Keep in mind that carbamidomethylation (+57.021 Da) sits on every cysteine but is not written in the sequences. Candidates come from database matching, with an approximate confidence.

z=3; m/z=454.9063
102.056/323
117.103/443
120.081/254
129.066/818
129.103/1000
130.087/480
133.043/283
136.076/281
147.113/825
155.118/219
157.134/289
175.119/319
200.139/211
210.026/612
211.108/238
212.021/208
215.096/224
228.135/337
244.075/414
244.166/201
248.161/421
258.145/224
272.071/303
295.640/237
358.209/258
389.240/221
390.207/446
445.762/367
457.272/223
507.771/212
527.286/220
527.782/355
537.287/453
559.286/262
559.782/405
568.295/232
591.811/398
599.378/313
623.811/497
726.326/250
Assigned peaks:
y1 +K	147.113
y2 +T	248.161
y6++	390.207
y9++ +QLD	568.295
b2 +VQ	228.135
y1-H2O	129.103
y1-NH3	130.087
y6-CH4SO++	358.209
y9-H2O++	559.286
y9-NH3++	559.782
y10-NH3++	623.811
b2-NH3	211.108
a2	200.139
Imm-E	102.056
Best candidate: VQQLDVRM(+15.99)ETK [90%]
Elemental formula: C56H99N17O20S | Mass error: -0.2 ppm | Share of listed intensity explained: 42% | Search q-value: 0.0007 | Residues the ladder does not order: V1-Q2, Q3-D5, V6-E9

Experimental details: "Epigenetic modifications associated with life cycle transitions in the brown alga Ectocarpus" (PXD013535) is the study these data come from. The sample was sourced from Ectocarpus siliculosus. Sample conditions: strain: Ec32; material: histones from isolated nuclei; extract: acid-extracted histones, SDS-PAGE gel band, protease digest. Proteins were subjected to digestion with trypsin. Fragment spectra were generated by HCD and measured on Q Exactive HF-X.